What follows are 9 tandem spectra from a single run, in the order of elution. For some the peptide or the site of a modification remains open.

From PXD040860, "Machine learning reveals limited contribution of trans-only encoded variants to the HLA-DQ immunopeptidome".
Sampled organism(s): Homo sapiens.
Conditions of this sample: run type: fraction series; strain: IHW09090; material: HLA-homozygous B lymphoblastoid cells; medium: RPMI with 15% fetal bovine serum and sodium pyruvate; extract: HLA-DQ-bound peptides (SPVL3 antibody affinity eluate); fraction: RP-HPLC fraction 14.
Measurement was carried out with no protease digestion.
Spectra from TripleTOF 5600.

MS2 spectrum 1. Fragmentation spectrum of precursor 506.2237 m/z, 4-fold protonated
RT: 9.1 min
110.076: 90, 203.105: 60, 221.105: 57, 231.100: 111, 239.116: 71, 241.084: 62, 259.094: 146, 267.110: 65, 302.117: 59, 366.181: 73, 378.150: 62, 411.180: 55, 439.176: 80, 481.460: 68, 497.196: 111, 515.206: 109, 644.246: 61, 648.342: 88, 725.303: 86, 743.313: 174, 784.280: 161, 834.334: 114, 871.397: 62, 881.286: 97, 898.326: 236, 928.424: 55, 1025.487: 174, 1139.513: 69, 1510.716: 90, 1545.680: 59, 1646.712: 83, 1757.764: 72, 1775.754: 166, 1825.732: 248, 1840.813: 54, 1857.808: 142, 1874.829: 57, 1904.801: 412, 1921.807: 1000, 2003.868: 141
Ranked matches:
1. VPGM(ox)HTEDNPGKVEHTEE [moderate, 80%]
2. VP(ox)GMHTEDNPGKVEHTEE [very weak, 15%]
Peak identities (first sequence): y17-H2O 1904.801, y16 1825.732, y6 743.313, y9 1025.487, y2-H2O 259.094, b17-NH3 1857.808, y4-H2O 497.196, y4 515.206, int PGKVEH 648.342, y6-H2O 725.303, int PGM(ox)H 439.176, y10 1139.513, y17++++ 481.460, y7 871.397, y3 378.150, y5 644.246, int PGM(ox) 302.117, b17 1874.829, y8 928.424

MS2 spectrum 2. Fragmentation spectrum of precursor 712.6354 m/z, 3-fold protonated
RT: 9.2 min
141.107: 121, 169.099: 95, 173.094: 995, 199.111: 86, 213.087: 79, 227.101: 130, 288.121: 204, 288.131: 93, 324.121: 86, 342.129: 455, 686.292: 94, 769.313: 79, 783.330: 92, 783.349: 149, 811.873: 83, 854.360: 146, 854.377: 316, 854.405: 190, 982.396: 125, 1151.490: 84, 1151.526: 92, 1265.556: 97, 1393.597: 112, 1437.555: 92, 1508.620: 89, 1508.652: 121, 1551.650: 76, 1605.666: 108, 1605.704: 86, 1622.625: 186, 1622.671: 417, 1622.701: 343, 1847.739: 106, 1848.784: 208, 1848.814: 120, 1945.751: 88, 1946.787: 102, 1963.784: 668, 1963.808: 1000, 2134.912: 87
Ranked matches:
1. APPQHHGEPAENQDNPEDPG [very strong, 99%]
Calculated monoisotopic mass: 2134.8940 Da
Peak identities: b18 1963.808, y2 173.094, int PED 342.129, b15 1622.701, b8 854.377, b17 1848.784, y3 288.121, int EP 227.101, b18++ 982.396, a2 141.107, b14 1508.652, b13 1393.597, y15 1605.666, b18-NH3 1946.787, b12 1265.556, b2 169.099, int PQHHGE 686.292, b11 1151.526, b18-H2O 1945.751, int EP-CO 199.111, int PED-H2O 324.121, b15++ 811.873, int DP 213.087

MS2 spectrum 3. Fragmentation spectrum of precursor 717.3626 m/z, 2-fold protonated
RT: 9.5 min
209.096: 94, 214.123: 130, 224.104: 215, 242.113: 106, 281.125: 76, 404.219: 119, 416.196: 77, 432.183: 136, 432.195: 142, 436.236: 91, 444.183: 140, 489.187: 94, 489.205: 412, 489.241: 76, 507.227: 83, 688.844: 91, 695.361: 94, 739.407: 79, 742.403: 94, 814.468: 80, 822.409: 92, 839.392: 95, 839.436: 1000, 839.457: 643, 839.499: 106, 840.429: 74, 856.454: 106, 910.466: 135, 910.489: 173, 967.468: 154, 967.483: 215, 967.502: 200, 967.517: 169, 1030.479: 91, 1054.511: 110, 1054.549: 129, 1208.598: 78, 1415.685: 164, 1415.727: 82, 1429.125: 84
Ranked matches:
1. (pyro)-QPGPSGAPAQRATRG [strong, 90%]
Calculated monoisotopic mass: 1432.7171 Da
Peak identities: y8-NH3 839.457, b6-H2O 489.205, int GPS-H2O 224.104, y10-NH3 967.502, y9-NH3 910.489, b5-H2O 432.183, y2-H2O 214.123, y11-NH3 1054.549, y4 404.219, int GPS 242.113, y8 856.454, b2 209.096, y7-NH3 742.403, b11 1030.479, b6 507.227, y13-NH3 1208.598

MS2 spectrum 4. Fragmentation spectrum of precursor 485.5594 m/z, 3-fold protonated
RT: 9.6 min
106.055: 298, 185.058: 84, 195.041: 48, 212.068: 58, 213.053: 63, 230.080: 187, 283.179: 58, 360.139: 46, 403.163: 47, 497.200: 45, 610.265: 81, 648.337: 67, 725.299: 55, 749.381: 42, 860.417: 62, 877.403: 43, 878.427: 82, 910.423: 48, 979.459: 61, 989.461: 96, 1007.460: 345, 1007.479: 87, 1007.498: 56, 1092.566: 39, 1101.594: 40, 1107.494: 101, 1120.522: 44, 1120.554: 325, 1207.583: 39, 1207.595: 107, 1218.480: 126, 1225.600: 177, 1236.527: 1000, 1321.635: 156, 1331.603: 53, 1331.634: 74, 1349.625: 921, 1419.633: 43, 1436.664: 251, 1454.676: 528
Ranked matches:
1. DNPGKVEHTEELS [strong, 90%]
Calculated monoisotopic mass: 1453.6685 Da
Peak identities: b11 1236.527, b12 1349.625, precursor 1454.676, b2 230.080, y11 1225.600, y12-H2O 1321.635, y11-H2O 1207.595, b10 1107.494, b11-NH3++ 610.265, b12-H2O 1331.634, int PGKVEH 648.337, b2-NH3 213.053, b2-H2O 212.068, int PGK 283.179, int TEE 360.139, int EHTE 497.200, b8 877.403

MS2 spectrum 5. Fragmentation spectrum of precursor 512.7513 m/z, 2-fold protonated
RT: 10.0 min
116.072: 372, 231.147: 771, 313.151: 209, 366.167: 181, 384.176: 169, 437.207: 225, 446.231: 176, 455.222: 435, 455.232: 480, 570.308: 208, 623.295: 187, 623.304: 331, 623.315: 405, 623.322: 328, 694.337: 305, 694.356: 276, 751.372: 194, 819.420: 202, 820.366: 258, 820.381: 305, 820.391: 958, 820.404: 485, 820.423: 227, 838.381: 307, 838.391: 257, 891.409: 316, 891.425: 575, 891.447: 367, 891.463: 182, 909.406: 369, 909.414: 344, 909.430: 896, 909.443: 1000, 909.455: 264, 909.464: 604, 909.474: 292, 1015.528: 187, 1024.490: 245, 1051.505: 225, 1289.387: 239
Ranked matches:
1. APGSAAPAAGSAP [very strong, 98%]
Calculated monoisotopic mass: 1023.4985 Da
Peak identities: b12 909.443, b11-H2O 820.391, b12-H2O 891.425, b6 455.222, b8 623.315, y1 116.072, b9 694.356, b11 838.391, b6-H2O 437.207, b4 313.151, y7 570.308, b10 751.372, b5-H2O 366.167, b5 384.176

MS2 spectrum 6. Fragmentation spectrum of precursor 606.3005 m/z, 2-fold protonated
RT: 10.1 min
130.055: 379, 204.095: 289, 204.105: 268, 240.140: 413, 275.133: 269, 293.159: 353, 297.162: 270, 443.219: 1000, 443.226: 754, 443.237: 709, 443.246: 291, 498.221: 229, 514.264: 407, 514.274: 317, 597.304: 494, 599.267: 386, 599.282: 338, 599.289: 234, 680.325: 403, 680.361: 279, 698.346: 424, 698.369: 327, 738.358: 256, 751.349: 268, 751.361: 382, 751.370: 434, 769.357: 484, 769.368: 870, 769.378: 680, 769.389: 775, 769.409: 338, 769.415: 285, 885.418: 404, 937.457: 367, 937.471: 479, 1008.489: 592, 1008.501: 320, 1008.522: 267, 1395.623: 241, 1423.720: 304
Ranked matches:
1. TPGGSGAAVAPAAGQ [strong, 90%]
Calculated monoisotopic mass: 1210.5942 Da
Peak identities: b10 769.389, y5 443.226, precursor-H2O++ 597.304, b12 937.471, b10-H2O 751.370, b9 698.346, y6 514.264, b9-H2O 680.325, y1-NH3 130.055, b8 599.282, b13 1008.501, y2 204.095, y3 275.133, y9-NH3 738.358

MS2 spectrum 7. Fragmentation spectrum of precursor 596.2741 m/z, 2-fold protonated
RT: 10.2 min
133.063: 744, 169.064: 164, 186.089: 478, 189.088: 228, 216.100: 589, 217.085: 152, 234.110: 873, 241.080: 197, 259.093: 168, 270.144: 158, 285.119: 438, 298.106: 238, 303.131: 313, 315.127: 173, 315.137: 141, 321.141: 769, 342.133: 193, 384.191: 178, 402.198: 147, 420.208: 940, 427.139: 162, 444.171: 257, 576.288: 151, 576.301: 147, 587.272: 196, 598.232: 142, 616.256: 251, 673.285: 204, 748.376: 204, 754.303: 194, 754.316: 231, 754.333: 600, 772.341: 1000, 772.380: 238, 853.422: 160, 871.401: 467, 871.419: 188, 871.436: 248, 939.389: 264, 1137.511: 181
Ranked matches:
1. GQEETAGVVSTN [very strong, 99%]
Calculated monoisotopic mass: 1190.5415 Da
Peak identities: b8 772.341, y4 420.208, y2 234.110, y3 321.141, y1 133.063, b8-H2O 754.333, y2-H2O 216.100, b2 186.089, y3-H2O 303.131, b4 444.171, b6 616.256, b3-NH3 298.106, int ST 189.088, b7 673.285, y8 748.376, int EE-H2O 241.080, precursor-H2O++ 587.272, b9 871.419, b3 315.127, int EE 259.093, b2-NH3 169.064, b4-NH3 427.139, b9-H2O 853.422, y2-NH3 217.085, y4-H2O 402.198, y6 576.301, b6-H2O 598.232

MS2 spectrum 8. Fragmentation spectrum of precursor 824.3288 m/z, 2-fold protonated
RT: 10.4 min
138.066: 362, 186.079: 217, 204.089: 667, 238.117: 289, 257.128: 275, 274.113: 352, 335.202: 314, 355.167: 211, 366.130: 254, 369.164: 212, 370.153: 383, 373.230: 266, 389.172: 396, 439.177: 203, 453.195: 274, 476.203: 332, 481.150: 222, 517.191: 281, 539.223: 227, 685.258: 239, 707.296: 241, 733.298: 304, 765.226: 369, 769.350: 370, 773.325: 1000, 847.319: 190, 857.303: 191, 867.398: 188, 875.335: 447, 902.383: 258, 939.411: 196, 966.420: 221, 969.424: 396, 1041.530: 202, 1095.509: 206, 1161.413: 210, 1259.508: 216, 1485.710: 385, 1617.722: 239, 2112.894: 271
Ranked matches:
1. EEEDVSGEPEASPSAD [strong, 90%]
Calculated monoisotopic mass: 1646.6431 Da
Peak identities: b8 875.335, y4 389.172, y5 476.203, y9 902.383, b12 1259.508

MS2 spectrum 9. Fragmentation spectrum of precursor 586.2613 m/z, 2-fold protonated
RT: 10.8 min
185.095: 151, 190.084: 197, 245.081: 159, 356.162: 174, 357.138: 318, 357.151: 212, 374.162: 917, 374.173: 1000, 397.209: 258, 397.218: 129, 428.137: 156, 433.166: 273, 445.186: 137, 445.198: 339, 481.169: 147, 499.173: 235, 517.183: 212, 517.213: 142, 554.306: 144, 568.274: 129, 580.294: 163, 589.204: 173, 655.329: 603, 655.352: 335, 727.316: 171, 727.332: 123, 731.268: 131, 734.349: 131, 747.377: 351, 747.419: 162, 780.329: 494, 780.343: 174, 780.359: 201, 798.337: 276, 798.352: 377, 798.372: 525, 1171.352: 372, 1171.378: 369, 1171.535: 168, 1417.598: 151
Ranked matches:
1. DEGGSAPLAPSNG [strong, 90%]
Calculated monoisotopic mass: 1170.5153 Da
Peak identities: y4 374.162, b9 798.372, y5 445.198, y7 655.352, y4-NH3 357.138, b6-H2O 499.173, b6 517.183, b9-H2O 780.359, y2 190.084, y4-H2O 356.162, precursor 1171.535, b2 245.081, b5-H2O 428.137, b8 727.332